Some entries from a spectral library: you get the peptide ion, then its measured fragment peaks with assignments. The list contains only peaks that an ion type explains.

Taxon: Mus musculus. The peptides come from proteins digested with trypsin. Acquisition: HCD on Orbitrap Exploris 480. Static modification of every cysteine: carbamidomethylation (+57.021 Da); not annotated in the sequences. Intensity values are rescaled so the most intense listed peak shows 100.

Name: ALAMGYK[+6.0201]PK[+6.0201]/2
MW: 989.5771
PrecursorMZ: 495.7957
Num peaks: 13
135.123 64 y1-H2O
136.076 100 immonium Y
136.107 10 y1-NH3
153.133 18 y1
157.134 86 a2
185.129 55 b2
250.187 16 y2
256.167 19 b3
294.184 16 y5-NH3++
368.222 9 y6++
604.395 33 y5
735.428 33 y6
806.464 55 y7
Assignment confidence: high

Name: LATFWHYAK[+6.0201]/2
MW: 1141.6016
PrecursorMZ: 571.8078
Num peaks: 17
110.072 53 immonium H
120.081 100 immonium F
135.123 23 y1-H2O
136.075 37 immonium Y
136.107 18 y1-NH3
153.133 27 y1
157.134 29 a2
159.092 14 immonium W
185.129 22 b2
268.165 7 b3-H2O
286.178 8 b3
387.238 12 y3
524.296 19 y4
710.377 24 y5
857.454 14 y6
958.503 18 y7
1029.532 12 y8
Assignment confidence: high

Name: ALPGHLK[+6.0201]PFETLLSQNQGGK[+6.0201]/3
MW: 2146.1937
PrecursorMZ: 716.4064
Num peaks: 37
110.071 16 immonium H
135.123 9 y1-H2O
155.081 4 int. PG
157.134 74 a2
185.129 17 b2
187.144 8 int. TL-CO
210.155 4 y2
215.139 5 int. TL
217.133 8 int. PF-CO
243.109 4 int. QN
245.129 7 int. PF
251.150 6 int. HL
267.176 13 y3
292.140 23 int. PGH
374.171 8 int. PFE
378.205 4 y4-NH3
395.235 7 y4
405.225 25 int. LPGH
475.219 6 int. PFET
492.248 5 y5-NH3
509.278 20 y5
539.339 18 int. PGHLK[+6.0201]
589.347 4 b6
620.307 10 y6-NH3
637.337 15 y6
707.343 8 y7-NH3
724.368 100 y7
779.933 4 y14++
819.448 4 y8-H2O
820.431 9 y8-NH3
837.453 72 y8
933.517 6 y17++
950.537 18 y9
982.045 21 y18++
1051.588 16 y10
1180.633 5 y11
1424.753 20 y13
Assignment confidence: high

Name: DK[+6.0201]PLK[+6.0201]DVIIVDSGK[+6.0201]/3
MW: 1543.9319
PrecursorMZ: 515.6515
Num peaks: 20
135.123 100 y1-H2O
153.134 14 y1
210.155 9 y2
232.139 27 b2-H2O
250.150 8 b2
297.186 32 y3
412.212 26 y4
460.285 11 b4
511.282 38 y5
559.360 11 int. PLK[+6.0201]DV
624.366 52 y6
648.413 12 y12++
672.441 9 int. PLK[+6.0201]DVI
709.433 12 b6
737.453 19 y7
808.499 9 b7
836.511 7 y8
921.579 12 b8
951.560 12 y9
1085.664 8 y10
Assignment confidence: high

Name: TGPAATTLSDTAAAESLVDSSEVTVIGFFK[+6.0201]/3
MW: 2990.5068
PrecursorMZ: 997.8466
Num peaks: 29
120.081 100 immonium F
153.133 11 y1
183.113 12 int. LS-H2O
201.087 14 int. AE
201.123 11 int. LS
228.134 25 a3
300.202 24 y2
398.205 15 b5
447.270 13 y3
499.257 11 b6
504.293 51 y4
617.380 35 y5
695.377 14 b8-H2O
713.386 15 b8
716.458 14 y6
817.502 26 y7
915.447 9 b10
1016.498 12 b11
1045.603 16 y9
1069.537 15 b12-H2O
1087.533 19 b12
1132.637 16 y10
1140.564 14 b13-H2O
1158.575 28 b13
1219.657 22 y11
1229.615 14 b14
1334.697 41 y12
1427.675 13 b16-H2O
1433.758 25 y13
Assignment confidence: high

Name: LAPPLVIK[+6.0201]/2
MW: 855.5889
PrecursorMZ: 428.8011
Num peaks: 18
135.122 13 y1-H2O
136.107 10 y1-NH3
153.133 14 y1
157.134 59 a2
185.129 25 b2
266.216 7 y2
288.215 13 y5++
308.199 6 int. PPL
310.212 14 int. PLV
336.741 78 y6++
365.287 6 y3
407.266 37 int. PPLV
423.295 7 int. PLVI
478.373 5 y4
520.350 27 int. PPLVI
575.422 63 y5
672.475 100 y6
743.516 8 y7
Assignment confidence: high